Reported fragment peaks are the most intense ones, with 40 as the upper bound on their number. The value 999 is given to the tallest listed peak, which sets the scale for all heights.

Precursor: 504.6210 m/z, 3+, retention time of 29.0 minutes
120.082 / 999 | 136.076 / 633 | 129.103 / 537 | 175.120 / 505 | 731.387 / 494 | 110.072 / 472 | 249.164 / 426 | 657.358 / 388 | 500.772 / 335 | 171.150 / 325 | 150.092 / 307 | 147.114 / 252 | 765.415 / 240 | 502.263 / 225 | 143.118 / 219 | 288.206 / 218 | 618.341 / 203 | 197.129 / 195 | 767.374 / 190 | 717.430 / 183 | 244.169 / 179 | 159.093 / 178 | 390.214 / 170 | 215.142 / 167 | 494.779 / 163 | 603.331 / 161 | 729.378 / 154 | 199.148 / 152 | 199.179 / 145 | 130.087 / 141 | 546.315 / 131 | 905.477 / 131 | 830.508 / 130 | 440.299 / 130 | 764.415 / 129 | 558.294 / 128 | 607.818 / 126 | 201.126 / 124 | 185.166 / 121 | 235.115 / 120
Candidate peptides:
#1 VVVVDSRPWLEGR (prob. 0.90)
Modifications: none
Formula: C68H110N20O19
Mass error: +10.3 ppm
Bonds covered: 5 of 12
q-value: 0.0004
Protein: Translation initiation factor eIF2B subunit delta (EIF2B4, Q9UI10)
Protein positions: 358-370
Residues whose order the peaks leave open: S6-G12
Peak assignments: y1 (175.12) | y8^2 (500.77) | y9^2 (558.29) | y10^2 (607.82) | y11^2 (657.36) | b2 (199.15) | a2 (171.15) | immonium W (159.09)

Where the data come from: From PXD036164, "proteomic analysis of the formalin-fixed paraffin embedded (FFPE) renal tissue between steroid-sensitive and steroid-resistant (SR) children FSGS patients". Sample species: Homo sapiens. Recorded for this sample: material: kidney biopsy, formalin-fixed paraffin-embedded; clinical group: focal segmental glomerulosclerosis (children). The proteins underwent trypsin digestion. The fragmentation method was HCD, and the measurements were made on Q Exactive HF.